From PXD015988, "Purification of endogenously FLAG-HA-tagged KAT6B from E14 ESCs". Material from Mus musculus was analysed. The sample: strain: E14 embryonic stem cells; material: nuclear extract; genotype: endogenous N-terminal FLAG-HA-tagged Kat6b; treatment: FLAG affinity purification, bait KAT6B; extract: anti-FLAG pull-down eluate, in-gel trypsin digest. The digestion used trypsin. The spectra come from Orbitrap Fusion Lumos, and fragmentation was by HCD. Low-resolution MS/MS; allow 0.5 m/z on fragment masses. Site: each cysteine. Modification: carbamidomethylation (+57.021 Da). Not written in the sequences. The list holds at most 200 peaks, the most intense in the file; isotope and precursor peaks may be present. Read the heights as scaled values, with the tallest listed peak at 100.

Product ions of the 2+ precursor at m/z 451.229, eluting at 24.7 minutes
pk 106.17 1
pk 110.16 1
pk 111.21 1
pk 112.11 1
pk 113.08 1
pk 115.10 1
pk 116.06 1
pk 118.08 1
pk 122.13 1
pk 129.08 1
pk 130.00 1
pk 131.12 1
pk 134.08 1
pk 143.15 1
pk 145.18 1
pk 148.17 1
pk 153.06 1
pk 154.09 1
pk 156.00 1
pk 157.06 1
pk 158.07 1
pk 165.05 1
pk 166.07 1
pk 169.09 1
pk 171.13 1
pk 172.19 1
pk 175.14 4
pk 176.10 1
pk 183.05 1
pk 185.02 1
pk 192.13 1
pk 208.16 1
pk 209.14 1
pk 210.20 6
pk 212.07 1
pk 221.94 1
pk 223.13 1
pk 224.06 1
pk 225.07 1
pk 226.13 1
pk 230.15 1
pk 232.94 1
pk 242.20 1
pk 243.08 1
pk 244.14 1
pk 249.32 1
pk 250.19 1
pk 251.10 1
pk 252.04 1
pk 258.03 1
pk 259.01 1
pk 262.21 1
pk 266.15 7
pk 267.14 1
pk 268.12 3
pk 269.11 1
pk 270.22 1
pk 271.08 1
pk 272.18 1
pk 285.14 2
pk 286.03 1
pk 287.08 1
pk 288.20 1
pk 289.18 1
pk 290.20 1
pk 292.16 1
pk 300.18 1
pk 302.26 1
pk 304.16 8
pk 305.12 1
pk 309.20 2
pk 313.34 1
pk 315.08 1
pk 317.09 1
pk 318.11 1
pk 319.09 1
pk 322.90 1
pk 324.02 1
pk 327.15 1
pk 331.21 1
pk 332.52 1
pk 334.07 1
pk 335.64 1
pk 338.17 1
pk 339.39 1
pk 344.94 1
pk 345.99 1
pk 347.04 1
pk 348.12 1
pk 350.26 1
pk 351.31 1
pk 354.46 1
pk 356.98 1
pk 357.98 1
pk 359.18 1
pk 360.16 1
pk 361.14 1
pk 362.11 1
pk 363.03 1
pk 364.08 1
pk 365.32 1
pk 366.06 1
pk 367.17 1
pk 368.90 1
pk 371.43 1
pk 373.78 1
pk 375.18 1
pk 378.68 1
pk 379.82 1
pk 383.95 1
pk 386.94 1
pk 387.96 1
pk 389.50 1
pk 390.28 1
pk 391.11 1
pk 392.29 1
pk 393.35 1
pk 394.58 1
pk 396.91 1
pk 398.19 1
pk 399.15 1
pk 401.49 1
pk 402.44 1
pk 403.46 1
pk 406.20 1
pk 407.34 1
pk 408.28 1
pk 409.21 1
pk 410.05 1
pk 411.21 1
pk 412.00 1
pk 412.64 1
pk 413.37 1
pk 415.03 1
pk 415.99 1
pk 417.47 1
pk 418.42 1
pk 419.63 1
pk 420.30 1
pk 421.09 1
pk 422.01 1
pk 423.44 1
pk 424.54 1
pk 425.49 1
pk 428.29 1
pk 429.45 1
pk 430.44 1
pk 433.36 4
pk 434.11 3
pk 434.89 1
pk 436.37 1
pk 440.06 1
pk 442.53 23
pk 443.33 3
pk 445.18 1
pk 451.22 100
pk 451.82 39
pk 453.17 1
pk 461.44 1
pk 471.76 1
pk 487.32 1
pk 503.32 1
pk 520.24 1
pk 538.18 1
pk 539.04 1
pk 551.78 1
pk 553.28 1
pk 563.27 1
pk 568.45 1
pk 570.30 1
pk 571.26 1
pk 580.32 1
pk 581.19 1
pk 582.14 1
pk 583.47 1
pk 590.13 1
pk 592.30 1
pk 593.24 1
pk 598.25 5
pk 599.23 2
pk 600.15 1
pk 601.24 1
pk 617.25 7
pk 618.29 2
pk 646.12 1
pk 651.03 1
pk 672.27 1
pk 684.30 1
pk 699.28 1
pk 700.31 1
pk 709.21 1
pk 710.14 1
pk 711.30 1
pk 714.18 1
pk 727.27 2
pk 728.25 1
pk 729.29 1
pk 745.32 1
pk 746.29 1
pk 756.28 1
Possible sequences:
1. QRPSEER (prob. 0.99)
Mods: none | Measured neutral mass: 900.443 Da | Order not fixed by the main ion series: Q1-R2, P3-S4
Assignments: 158.07 -> y1-17, 175.14 -> y1, 268.12 -> b2-17, 285.14 -> b2, 304.16 -> y2, 309.20 -> y5^2, 365.32 -> b3-17, 433.36 -> y3, 442.53 -> precursor-18^2, 570.30 -> a5, 580.32 -> b5-18, 581.19 -> b5-17, 582.14 -> b5-17 13C, 598.25 -> b5, 617.25 -> y5, 618.29 -> y5 13C, 699.28 -> a6, 727.27 -> b6, 728.25 -> b6 13C